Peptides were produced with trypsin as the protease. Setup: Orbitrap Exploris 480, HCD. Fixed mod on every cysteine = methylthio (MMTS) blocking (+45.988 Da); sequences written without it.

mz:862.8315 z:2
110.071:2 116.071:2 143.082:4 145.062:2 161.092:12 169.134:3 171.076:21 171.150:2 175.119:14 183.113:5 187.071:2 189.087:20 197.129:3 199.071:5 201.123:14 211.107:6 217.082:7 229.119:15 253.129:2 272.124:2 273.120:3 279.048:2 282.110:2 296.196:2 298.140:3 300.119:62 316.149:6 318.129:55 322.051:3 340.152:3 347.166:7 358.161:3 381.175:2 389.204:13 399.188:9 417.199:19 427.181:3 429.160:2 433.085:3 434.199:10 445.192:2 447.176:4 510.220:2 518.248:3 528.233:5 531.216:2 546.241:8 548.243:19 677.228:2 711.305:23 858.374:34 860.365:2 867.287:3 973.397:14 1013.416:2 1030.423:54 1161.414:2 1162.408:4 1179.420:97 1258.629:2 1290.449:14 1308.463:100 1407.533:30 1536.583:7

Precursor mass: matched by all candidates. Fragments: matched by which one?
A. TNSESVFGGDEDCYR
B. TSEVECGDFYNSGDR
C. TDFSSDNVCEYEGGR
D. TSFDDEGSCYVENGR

Best fit: B

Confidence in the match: 0.99
Fragment annotation:
175.119 → y1
347.166 → y3
434.199 → y4
548.243 → y5
711.305 → y6
858.374 → y7
973.397 → y8
1030.423 → y9
1179.420 → y10
1308.463 → y11
1407.533 → y12
1536.583 → y13
189.087 → b2
318.129 → b3
417.199 → b4
546.241 → b5
867.287 → b8
273.120 → y2-NH3
531.216 → y5-NH3
1161.414 → y10-H2O
1290.449 → y11-H2O
171.076 → b2-H2O
300.119 → b3-H2O
399.188 → b4-H2O
528.233 → b5-H2O
677.228 → b6-H2O
161.092 → a2
389.204 → a4
518.248 → a5
145.062 → int. SG
199.071 → int. SE-H2O
201.123 → int. EV-CO
211.107 → int. EV-H2O
217.082 → int. SE
229.119 → int. EV
279.048 → int. EC
298.140 → int. SEV-H2O
316.149 → int. SEV
322.051 → int. CGD
340.152 → int. EVE-H2O
358.161 → int. EVE
445.192 → int. SEVE